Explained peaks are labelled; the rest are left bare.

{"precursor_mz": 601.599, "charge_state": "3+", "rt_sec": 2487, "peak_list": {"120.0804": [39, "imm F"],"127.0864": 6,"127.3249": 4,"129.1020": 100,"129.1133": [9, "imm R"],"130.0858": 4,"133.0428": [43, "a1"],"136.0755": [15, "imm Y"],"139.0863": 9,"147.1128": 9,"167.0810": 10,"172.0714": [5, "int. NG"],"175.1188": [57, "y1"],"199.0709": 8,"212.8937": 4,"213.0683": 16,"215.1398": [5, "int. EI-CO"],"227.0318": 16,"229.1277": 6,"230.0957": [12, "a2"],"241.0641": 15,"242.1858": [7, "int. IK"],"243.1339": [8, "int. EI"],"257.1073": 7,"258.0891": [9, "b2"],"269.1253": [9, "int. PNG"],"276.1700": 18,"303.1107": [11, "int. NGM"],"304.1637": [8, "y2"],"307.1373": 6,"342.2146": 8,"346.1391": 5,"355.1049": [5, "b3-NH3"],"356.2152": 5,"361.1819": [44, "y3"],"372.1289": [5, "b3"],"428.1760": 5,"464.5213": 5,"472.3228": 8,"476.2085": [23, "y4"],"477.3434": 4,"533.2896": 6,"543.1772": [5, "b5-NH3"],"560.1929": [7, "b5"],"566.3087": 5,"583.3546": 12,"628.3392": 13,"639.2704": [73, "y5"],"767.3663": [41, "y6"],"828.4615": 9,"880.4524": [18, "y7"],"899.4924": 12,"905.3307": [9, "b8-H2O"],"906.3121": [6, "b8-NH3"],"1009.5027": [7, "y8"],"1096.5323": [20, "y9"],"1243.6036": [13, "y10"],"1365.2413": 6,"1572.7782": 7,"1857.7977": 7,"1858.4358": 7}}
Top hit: C(cam)PNGMFSEIKYDGER
Probability: 99%
Alternative assignments: none found
Molecular formula: C76H115N21O26S2
Bond coverage: 12 of 14
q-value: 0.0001
Precursor neutral mass: 1801.775 Da
Residues whose order the peaks leave open: C1-P2, G4-M5

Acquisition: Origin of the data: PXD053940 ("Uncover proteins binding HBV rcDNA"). Derived from Homo sapiens. Digested with trypsin. Fragmentation was carried out by HCD, with Orbitrap Exploris 480 as the instrument.